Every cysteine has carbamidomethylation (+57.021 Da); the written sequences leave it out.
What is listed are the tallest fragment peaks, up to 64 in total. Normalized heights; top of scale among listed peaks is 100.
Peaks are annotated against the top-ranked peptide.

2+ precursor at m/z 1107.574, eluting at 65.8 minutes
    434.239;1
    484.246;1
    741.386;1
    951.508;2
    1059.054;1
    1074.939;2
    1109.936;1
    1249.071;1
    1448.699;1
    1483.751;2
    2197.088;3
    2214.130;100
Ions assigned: 1059.054 is y22(2+) | 484.246 is b5 | 1483.751 is b16 | 2214.130 is precursor
Plausible peptides:
  PESGLGSNVGSQGLSIGSLPTTR: low, 60%

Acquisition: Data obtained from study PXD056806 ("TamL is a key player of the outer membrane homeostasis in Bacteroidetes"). The sample was taken from Flavobacterium johnsoniae. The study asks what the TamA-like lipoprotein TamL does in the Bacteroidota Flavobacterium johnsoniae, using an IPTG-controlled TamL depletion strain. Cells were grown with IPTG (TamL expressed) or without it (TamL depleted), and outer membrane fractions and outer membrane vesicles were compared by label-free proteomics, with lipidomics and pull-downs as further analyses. Sample conditions: medium: CYE medium. Cleavage enzyme: trypsin. The data come from timsTOF Pro.